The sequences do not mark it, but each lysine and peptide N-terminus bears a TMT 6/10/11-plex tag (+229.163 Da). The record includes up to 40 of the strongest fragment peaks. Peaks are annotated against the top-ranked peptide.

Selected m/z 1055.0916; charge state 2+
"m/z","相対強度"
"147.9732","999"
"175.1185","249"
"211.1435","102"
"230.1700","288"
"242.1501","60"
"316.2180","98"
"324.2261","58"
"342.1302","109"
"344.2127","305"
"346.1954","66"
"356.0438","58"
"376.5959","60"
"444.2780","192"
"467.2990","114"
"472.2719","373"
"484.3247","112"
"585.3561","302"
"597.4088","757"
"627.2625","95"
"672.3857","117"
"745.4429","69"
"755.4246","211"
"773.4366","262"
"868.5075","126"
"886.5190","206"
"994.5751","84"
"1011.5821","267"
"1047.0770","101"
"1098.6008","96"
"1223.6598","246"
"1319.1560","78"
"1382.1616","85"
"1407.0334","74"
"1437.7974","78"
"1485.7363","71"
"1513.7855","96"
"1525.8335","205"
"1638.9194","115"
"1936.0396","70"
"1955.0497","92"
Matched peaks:
y1 +R 175.12
y4 +PLV 484.32
y5 +L 597.41
y9 1011.58
y11 +PD 1223.66
y13 +TL 1437.80
b1 +N 344.21
b2 +Q 472.27
b3 +L 585.36
b4 +S 672.39
b5 +T 773.44
b6 +L 886.52
b8 +PD 1098.60
y4-NH3 467.30
b5-H2O 755.42
b6-H2O 868.51
a1 316.22
a2 444.28
a5 745.44
LP internal 211.14
QL internal 242.15
LPL internal 324.23
PDE internal 342.13
PDELGD internal 627.26
intact tag 230.17
Assignment: NQLSTLPDELGDLPLVR
Match probability: 99%
Mods: only the fixed ones; Elemental formula: C90[13C]4H158N23[15N]O30; Monoisotopic mass: 2108.1680 Da; Share of listed intensity explained: 68%; Bond coverage: 10 of 16; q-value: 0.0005

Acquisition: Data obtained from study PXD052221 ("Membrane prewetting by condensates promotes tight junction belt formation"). Taxon: Canis lupus familiaris. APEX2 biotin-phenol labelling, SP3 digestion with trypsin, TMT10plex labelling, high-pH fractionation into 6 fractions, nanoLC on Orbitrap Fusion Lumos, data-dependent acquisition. Recorded for this sample: strain: MDCK-II. Proteolytic enzyme: trypsin. Note that the instrument was Orbitrap Fusion Lumos.